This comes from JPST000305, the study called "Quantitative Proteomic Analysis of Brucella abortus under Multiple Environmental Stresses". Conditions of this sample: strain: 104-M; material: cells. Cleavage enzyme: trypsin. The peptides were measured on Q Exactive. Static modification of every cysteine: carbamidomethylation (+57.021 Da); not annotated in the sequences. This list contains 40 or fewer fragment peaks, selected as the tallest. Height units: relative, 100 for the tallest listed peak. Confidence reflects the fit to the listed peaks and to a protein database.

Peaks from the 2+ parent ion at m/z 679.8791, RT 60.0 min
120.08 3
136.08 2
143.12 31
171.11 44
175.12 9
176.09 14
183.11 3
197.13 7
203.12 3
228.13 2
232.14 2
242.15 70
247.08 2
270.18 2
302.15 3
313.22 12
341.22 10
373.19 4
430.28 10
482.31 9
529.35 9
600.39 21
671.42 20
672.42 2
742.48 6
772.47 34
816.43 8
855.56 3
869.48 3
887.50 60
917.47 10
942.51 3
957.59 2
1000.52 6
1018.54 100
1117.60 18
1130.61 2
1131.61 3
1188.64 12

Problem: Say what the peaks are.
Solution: a2 (143.12) | b2 (171.11) | y1 (175.12) | b3 (242.15) | int(MD) (247.08) | int(AVM) (302.15) | a4 (313.22) | b4 (341.22) | y4 (430.28) | y5 (529.35) | y6 (600.39) | y7 (671.42) | y8 (772.47) | y9-H2O (869.48) | y9 (887.50) | b11 (1000.52) | y10 (1018.54) | y11 (1117.60) | y12 (1188.64)

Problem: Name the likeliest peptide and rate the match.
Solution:
* GLAVMDTAAVALAR - 99%

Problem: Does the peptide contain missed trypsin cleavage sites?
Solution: Zero missed sites.

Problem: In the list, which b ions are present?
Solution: b2, b3, b4 and b11.